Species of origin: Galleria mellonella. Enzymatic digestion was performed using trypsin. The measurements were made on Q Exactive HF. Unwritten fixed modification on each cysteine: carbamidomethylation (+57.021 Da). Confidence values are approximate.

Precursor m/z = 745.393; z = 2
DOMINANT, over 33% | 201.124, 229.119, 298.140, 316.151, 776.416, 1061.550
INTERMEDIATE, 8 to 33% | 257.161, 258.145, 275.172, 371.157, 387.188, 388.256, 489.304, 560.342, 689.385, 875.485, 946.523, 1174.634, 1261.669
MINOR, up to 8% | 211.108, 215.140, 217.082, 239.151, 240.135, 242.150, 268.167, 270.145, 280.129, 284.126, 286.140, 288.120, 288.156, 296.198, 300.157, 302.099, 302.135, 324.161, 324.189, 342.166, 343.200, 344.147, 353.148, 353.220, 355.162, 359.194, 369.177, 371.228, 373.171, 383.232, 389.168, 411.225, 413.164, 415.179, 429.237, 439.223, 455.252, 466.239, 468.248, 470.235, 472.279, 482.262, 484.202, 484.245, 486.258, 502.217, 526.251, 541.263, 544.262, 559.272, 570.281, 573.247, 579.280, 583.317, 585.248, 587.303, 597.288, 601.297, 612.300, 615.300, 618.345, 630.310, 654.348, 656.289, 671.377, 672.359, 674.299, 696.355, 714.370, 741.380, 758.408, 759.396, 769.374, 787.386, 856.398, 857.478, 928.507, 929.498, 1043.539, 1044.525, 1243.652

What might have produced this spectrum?
1. DLSLDAVSEATLQK (almost certain, 99%)

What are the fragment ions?
ion	m/z
y2	275.172
y3	388.256
y4	489.304
y5	560.342
y6	689.385
y7	776.416
y8	875.485
y9	946.523
y10	1061.550
y11	1174.634
y12	1261.669
b2	229.119
b3	316.151
b4	429.237
b5	544.262
b6	615.300
b7	714.370
y2-H2O	257.161
y2-NH3	258.145
y3-NH3	371.228
y4-NH3	472.279
y6-H2O	671.377
y6-NH3	672.359
y7-H2O	758.408
y7-NH3	759.396
y8-H2O	857.478
y9-H2O	928.507
y9-NH3	929.498
y10-H2O	1043.539
y10-NH3	1044.525
y12-H2O	1243.652
b2-H2O	211.108
b3-H2O	298.140
b4-H2O	411.225
b5-H2O	526.251
b6-H2O	597.288
b7-H2O	696.355
a2	201.124
a3	288.156
a6	587.303
int. TL	215.140
int. SE	217.082
int. LQ	242.150
int. EAT-H2O	284.126
int. DAV	286.140
int. SEA	288.120
int. LDA	300.157
int. EAT	302.135
int. TLQ	343.200
int. DAVS	373.171
int. SLDA	387.188
int. SEAT	389.168

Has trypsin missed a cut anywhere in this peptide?
There are none.

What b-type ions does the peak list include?
b2, b3, b4, b5, b6 and b7.

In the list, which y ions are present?
y2, y3, y4, y5, y6, y7, y8, y9, y10, y11 and y12.